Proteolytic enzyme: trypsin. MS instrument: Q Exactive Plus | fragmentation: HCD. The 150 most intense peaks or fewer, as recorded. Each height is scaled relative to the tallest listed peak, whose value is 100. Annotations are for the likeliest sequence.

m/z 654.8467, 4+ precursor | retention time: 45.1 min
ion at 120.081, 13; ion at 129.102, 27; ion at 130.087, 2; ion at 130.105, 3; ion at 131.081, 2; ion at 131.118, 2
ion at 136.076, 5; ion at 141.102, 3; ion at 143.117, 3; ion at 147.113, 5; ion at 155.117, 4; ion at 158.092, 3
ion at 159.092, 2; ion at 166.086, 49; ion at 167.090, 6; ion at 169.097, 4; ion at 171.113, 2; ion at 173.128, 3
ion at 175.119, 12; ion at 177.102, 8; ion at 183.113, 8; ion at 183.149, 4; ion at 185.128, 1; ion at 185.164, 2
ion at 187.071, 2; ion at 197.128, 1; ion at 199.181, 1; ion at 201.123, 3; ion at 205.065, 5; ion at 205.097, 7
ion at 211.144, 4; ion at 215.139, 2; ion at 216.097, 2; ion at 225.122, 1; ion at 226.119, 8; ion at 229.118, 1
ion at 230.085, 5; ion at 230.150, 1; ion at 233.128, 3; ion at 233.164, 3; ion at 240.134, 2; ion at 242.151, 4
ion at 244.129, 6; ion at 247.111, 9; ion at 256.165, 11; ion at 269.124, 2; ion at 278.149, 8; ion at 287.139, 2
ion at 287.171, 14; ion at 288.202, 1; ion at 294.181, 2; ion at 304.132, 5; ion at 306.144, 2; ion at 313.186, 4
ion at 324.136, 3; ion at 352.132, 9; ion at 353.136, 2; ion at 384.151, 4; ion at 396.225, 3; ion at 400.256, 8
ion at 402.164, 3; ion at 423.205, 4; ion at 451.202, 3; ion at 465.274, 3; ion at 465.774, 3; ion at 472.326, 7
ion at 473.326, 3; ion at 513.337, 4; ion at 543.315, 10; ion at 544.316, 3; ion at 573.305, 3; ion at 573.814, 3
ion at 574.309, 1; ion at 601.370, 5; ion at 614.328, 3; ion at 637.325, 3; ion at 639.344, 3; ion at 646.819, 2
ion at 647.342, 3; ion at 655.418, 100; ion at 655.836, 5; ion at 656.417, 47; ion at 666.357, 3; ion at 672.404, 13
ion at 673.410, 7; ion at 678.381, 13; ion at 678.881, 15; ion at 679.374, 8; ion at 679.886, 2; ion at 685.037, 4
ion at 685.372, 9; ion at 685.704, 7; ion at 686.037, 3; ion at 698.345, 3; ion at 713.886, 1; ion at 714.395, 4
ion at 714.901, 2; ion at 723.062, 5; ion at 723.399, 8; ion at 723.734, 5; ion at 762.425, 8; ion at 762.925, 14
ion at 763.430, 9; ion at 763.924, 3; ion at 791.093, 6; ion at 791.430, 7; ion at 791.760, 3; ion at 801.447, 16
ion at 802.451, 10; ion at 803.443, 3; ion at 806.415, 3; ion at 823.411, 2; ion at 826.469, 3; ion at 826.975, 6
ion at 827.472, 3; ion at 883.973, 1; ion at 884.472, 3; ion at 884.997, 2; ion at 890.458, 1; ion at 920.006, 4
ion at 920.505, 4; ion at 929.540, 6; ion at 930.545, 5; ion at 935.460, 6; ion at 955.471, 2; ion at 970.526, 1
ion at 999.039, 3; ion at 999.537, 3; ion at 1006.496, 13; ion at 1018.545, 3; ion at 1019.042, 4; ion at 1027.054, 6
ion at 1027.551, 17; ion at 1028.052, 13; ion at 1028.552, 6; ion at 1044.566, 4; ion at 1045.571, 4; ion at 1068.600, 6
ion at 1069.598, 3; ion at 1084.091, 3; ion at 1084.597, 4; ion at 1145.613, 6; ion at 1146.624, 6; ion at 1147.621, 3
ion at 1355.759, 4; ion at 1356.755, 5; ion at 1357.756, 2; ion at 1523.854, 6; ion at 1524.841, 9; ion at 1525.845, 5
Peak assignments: y1 at 175.119; y2 at 288.202; y4 at 472.326; y5 at 601.370; y6 at 672.404; y7 at 801.447; y8 at 929.540; y8++ at 465.274; y9 at 1044.566; y10 at 1145.613; y10++ at 573.305; y12 at 1355.759; y12++ at 678.381; y14 at 1523.854; y14++ at 762.425; y15++ at 826.469; y20++ at 1027.054; y20+++ at 685.037; b2 at 247.111; b3 at 304.132; b4 at 451.202; y1-NH3 at 158.092; y9-NH3 at 1027.551; y20-NH3++ at 1018.545; b2-CH4SO at 183.113; b3-CH4SO at 240.134; b7-CH4SO at 614.328; a4 at 423.205; int GGT at 216.097; int M(ox)GF at 352.132; immonium F at 120.081; int M(ox)GF isotope at 353.136; y8++ isotope at 465.774; y4 isotope at 473.326; y6 isotope at 673.410; y12++ isotope at 678.881; y14++ isotope at 762.925; y14++ 2nd isotope at 763.430; y7 isotope at 802.451; y8 isotope at 930.545; y20-NH3++ isotope at 1019.042; y9-NH3 isotope at 1028.552; y9 isotope at 1045.571; y10 isotope at 1146.624; y10 2nd isotope at 1147.621; y12 isotope at 1356.755; y12 2nd isotope at 1357.756
Top hit: VM(ox)GFIGGTADKPAPITDKEAEAILR
Chance of being right: 99%
Not ruled out: none close
Calculated mass: 2615.3629 Da | Error: -2.0 ppm